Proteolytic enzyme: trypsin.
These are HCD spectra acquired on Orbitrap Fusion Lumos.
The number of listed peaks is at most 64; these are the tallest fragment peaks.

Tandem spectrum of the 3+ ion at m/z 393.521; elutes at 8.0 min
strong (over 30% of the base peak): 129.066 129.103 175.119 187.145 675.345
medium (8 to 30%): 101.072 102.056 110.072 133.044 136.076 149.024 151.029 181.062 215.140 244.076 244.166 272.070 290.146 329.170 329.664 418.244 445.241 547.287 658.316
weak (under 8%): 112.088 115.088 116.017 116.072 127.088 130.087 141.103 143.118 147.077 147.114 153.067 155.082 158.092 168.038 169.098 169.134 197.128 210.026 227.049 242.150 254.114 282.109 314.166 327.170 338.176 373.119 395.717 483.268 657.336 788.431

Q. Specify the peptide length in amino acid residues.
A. Peptide length = 9 residues.

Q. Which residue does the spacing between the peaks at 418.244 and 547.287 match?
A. Spacing 129.043 -> glutamate (E), residue mass 129.043.

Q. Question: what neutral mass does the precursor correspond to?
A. 1177.541 Da, i.e. (m/z − 1.00728) × 3.

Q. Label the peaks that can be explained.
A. y(1) (175.119), y(2) (290.146), y(3) (418.244), y(4) (547.287), y(5) (675.345), y(5)++ (338.176), y(6) (788.431), y(7)++ (445.241), y(1)-NH3 (158.092), y(5)-H2O (657.336), y(5)-NH3 (658.316), y(5)-H2O++ (329.170), y(5)-NH3++ (329.664), b(2)-H2O (272.070), b(3)-H2O (373.119), a(1) (102.056), Imm-Q (101.072), Imm-R-NH3 (112.088), Imm-C(cam) (133.044)

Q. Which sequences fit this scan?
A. EC(+57.02)TIQEKDR, 99%